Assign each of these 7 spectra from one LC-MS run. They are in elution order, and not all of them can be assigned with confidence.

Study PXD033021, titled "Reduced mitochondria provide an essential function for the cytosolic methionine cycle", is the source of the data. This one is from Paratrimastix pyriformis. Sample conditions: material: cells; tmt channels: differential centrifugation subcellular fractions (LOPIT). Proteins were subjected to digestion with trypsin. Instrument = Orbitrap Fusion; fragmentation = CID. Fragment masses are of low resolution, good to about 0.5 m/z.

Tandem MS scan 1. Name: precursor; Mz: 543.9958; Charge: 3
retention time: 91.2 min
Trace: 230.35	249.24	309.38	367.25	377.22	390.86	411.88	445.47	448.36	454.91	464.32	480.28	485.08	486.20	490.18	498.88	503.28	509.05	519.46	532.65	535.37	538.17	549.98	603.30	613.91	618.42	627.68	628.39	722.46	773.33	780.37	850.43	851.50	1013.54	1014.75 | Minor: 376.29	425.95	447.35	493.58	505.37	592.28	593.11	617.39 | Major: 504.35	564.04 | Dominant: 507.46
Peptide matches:
1) (tmt)-HLLEQYIGAK(tmt) [0.99]
Precursor error: -0.0 ppm | Backbone bonds with an ion: 6 of 9 | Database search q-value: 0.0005 | Organism: Paratrimastix pyriformis
Fragment ions: 309.38 (y4^2+), 376.29 (y1), 377.22 (y1 isotope), 390.86 (y5^2+), 425.95 (b5^2+), 447.35 (y2), 448.36 (y2 isotope), 504.35 (y3), 505.37 (y3 isotope), 507.46 (b6^2+), 538.17 (precursor-18^3+), 564.04 (b7^2+), 592.28 (b8^2+), 617.39 (y4), 618.42 (y4 isotope), 627.68 (b9^2+), 722.46 (b4), 780.37 (y5), 850.43 (b5), 851.50 (b5 isotope), 1013.54 (b6)

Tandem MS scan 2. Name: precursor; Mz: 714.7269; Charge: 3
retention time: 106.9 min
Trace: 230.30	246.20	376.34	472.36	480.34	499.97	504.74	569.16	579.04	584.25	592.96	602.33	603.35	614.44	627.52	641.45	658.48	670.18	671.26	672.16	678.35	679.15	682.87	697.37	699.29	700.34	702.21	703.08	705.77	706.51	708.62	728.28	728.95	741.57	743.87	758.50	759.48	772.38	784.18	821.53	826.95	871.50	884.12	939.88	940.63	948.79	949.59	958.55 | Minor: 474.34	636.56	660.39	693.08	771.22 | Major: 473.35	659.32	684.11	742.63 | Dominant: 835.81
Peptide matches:
1) (tmt)-LHPEYQ(deam)WSLVGEPK(tmt) [0.98]
Precursor error: +1.2 ppm | Backbone bonds with an ion: 9 of 13 | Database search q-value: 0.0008 | Organism: Paratrimastix pyriformis
Fragment ions: 376.34 (y1), 473.35 (y2), 474.34 (y2 isotope), 499.97 (b6^2+), 592.96 (b7^2+), 602.33 (y3), 603.35 (y3 isotope), 627.52 (b8-18^2+), 636.56 (b8^2+), 641.45 (y4-18), 659.32 (y4), 660.39 (y4 isotope), 684.11 (b9-18^2+), 693.08 (b9^2+), 706.51 (b4), 742.63 (b10^2+), 758.50 (y5), 759.48 (y5 isotope), 771.22 (b11^2+), 835.81 (b12^2+), 871.50 (y6), 958.55 (y7)

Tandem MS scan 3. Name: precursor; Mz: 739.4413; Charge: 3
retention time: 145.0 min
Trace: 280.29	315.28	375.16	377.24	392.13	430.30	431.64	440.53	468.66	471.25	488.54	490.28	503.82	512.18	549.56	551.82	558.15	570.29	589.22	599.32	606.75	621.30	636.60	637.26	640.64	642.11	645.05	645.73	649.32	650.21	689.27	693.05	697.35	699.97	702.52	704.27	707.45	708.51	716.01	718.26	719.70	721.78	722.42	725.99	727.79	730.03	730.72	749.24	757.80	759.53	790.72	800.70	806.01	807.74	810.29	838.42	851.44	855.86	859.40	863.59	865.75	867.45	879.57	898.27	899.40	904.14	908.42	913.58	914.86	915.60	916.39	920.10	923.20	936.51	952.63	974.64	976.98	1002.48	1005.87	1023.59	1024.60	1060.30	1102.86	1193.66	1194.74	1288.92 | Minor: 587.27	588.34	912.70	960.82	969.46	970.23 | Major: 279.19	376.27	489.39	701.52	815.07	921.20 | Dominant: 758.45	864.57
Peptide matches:
1) (tmt)-QLQFLDQADQVIVLK(tmt) [0.99]
Precursor error: +1.7 ppm | Backbone bonds with an ion: 9 of 14 | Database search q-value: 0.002 | Organism: Paratrimastix pyriformis
Fragment ions: 376.27 (y1), 377.24 (y1 isotope), 471.25 (b2), 489.39 (y2), 490.28 (y2 isotope), 587.27 (b8^2+), 588.34 (y3), 589.22 (y3 isotope), 599.32 (b3), 701.52 (y4), 702.52 (y4 isotope), 758.45 (b11^2+), 815.07 (b12^2+), 859.40 (b5), 864.57 (b13^2+), 921.20 (b14^2+), 974.64 (b6)

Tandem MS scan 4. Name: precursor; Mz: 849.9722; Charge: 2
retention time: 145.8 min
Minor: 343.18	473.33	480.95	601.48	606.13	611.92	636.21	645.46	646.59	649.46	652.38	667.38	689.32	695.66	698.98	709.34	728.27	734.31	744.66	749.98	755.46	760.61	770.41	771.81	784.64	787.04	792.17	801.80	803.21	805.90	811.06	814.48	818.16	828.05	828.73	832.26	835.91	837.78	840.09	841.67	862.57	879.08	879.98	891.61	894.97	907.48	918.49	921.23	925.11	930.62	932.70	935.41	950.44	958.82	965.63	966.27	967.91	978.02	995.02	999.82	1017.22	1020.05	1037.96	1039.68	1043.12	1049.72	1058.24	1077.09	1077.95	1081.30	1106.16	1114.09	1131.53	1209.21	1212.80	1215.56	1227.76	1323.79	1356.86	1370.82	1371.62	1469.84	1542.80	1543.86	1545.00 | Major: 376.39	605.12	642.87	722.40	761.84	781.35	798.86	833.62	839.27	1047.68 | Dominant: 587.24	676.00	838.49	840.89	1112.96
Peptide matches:
1) (tmt)-LQ(deam)DFLAEEFK(tmt) [0.98]
Precursor error: +1.0 ppm | Backbone bonds with an ion: 7 of 9 | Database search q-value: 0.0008
Fragment ions: 343.18 (b1), 376.39 (y1), 587.24 (b3), 652.38 (y3), 734.31 (b4), 781.35 (y4), 840.89 (precursor-18^2+), 918.49 (b6), 965.63 (y6), 1047.68 (b7), 1112.96 (y7), 1114.09 (y7 isotope), 1227.76 (y8), 1323.79 (b9), 1356.86 (y9)

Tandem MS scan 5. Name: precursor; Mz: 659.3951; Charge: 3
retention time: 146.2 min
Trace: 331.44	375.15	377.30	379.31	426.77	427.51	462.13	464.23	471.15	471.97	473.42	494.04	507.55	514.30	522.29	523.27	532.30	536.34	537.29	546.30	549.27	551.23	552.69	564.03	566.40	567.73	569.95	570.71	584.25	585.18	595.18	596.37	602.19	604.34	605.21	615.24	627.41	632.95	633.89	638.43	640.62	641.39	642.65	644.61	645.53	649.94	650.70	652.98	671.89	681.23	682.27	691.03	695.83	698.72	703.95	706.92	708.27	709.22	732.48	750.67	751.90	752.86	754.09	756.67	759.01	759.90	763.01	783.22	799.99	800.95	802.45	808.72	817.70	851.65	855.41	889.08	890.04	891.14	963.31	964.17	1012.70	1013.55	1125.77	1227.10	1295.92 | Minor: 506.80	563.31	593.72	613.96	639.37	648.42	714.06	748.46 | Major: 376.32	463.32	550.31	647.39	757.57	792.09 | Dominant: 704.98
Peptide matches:
1) (tmt)-ELLIQN(deam)AITSLSSK(tmt) [0.70]
2) (tmt)-ELLIQ(deam)NAITSLSSK(tmt) [0.25]
Too few site-determining ions to place the modification firmly.
Organism: Paratrimastix pyriformis
Fragment ions, assuming the first: 376.32 (y1), 377.30 (y1 isotope), 463.32 (y2), 464.23 (y2 isotope), 506.80 (b7^2+), 532.30 (y3-18), 550.31 (y3), 551.23 (y3 isotope), 563.31 (b8^2+), 613.96 (b9^2+), 645.53 (y4-18), 698.72 (b4), 704.98 (b11-18^2+), 714.06 (b11^2+), 732.48 (y5-18), 748.46 (b12-18^2+), 750.67 (y5), 757.57 (b12^2+), 792.09 (b13-18^2+), 851.65 (y6), 1012.70 (b7), 1013.55 (b7 isotope), 1125.77 (b8)

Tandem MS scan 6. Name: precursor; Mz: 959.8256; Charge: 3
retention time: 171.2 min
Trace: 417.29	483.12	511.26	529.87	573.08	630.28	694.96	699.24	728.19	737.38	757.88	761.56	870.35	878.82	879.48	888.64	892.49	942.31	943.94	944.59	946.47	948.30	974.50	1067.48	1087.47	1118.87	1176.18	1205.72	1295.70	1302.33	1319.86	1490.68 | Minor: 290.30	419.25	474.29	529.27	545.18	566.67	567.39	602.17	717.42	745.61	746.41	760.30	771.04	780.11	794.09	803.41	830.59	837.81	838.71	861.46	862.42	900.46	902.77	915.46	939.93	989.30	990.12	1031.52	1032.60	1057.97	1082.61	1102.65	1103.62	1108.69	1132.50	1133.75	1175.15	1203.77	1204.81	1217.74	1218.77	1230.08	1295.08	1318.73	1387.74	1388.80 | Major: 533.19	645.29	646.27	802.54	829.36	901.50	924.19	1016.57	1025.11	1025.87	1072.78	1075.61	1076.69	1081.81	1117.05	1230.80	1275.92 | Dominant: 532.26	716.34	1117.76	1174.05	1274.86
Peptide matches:
1) (tmt)-LMATNTTLGADN(deam)GIGDAMALAILEDR [0.90]
Precursor error: +3.0 ppm | Backbone bonds with an ion: 18 of 25 | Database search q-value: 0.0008 | Organism: Paratrimastix pyriformis
Fragment ions: 419.25 (y3), 474.29 (b2), 532.26 (y4), 533.19 (y4 isotope), 645.29 (y5), 699.24 (y6-17), 716.34 (y6), 717.42 (y6 isotope), 760.30 (b5), 802.54 (b14^2+), 829.36 (y7), 837.81 (y16^2+), 861.46 (b6), 862.42 (b6 isotope), 879.48 (b16-18^2+), 888.64 (b16^2+), 900.46 (y8), 924.19 (b17^2+), 1025.11 (b19^2+), 1031.52 (y9), 1072.78 (b20-18^2+), 1075.61 (b8), 1076.69 (b8 isotope), 1081.81 (b20^2+), 1102.65 (y10), 1103.62 (y10 isotope), 1132.50 (b9), 1174.05 (b22^2+), 1230.08 (b23^2+), 1295.08 (b24^2+), 1318.73 (b11), 1319.86 (b11 isotope), 1387.74 (y13), 1388.80 (y13 isotope), 1490.68 (b13)

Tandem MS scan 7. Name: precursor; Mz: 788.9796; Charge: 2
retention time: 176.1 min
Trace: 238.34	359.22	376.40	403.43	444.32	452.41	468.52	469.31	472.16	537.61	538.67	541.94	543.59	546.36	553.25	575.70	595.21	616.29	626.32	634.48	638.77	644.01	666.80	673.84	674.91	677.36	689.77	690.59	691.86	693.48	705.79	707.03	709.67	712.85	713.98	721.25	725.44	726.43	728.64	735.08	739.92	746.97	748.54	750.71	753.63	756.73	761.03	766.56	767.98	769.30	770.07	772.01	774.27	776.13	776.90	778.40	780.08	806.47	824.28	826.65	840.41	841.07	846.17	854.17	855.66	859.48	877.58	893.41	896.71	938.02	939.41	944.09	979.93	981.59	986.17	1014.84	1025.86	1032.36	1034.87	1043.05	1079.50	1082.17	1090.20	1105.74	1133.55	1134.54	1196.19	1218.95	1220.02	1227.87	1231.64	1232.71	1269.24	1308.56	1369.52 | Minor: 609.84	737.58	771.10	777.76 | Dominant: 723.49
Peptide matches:
1) (tmt)-VDPPVSPLAINLL [0.90]
Precursor error: +0.5 ppm | Backbone bonds with an ion: 6 of 12 | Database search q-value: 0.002 | Organism: Paratrimastix pyriformis
Fragment ions: 359.22 (y3), 444.32 (b2), 543.59 (y5), 737.58 (b5), 753.63 (y7), 806.47 (b6-18), 1105.74 (b9), 1218.95 (b10), 1220.02 (b10 isotope)